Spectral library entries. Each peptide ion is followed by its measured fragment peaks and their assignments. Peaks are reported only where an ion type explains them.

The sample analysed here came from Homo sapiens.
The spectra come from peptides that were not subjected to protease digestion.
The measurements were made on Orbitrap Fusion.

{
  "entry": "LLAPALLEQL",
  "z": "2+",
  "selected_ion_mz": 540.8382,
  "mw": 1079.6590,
  "mz_array": [84.045, 86.097, 101.071, 102.055, 132.103, 199.182, 227.177, 242.152, 243.136, 260.162, 282.184, 298.214, 372.177, 389.206, 395.266, 438.311, 466.305, 502.290, 579.392, 692.477, 783.467, 821.518, 949.581, 1080.667],
  "intensity_array": [9, 100, 6, 7, 43, 19, 17, 10, 10, 10, 13, 10, 6, 10, 8, 6, 9, 11, 38, 19, 29, 12, 21, 35],
  "label": ["immonium E-H2O", "immonium L/I", "immonium Q", "immonium E", "y(1)", "a(2)", "b(2)", "y(2)-H2O", "y(2)-NH3", "y(2)", "int(LAP)", "b(3)", "y(3)-NH3", "y(3)", "b(4)", "a(5)", "b(5)", "y(4)", "b(6)", "b(7)", "y(7)", "b(8)", "b(9)", "p"]
}
Certainty: high, 99%

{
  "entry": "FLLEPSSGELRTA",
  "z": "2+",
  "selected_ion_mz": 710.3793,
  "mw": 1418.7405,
  "mz_array": [120.081, 233.166, 261.160, 300.154, 374.244, 459.239, 460.288, 503.289, 646.357, 733.377, 820.421, 917.474, 1046.522, 1159.604, 1419.751],
  "intensity_array": [7, 9, 13, 1, 3, 3, 2, 5, 2, 2, 2, 44, 5, 11, 100],
  "label": ["immonium F", "a(2)", "b(2)", "int(GEL)", "b(3)", "y(9)^2", "y(4)", "b(4)", "y(6)", "y(7)", "y(8)", "y(9)", "y(10)", "y(11)", "p"]
}
Certainty: high, 99%